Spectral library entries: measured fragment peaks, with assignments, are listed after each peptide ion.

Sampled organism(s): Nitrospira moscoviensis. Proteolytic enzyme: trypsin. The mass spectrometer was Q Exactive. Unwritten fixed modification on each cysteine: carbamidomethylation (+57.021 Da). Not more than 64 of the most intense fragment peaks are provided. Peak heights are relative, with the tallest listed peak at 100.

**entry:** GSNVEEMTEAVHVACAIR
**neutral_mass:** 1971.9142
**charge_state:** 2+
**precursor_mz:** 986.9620
peak,m/z,intensidade,atribuição
1,140.513,15,
2,175.118,42,y1
3,181.332,17,
4,182.295,17,
5,199.662,17,
6,209.051,23,
7,221.699,36,
8,259.103,59,b3
9,301.035,22,
10,330.174,32,a4
11,358.168,27,b4
12,390.274,26,
13,424.182,21,
14,469.203,27,b5-H2O
15,470.365,31,
16,481.707,21,
17,590.303,59,y5
18,689.376,54,y6
19,826.426,100,y7
20,827.440,51,
21,925.495,64,y8
22,996.537,84,y9
23,1125.571,50,y10
24,1226.611,94,y11
25,1357.655,47,y12
26,1486.710,39,y13
27,1597.743,34,y14-H2O
28,1615.753,64,y14
Chance of being right: 0.99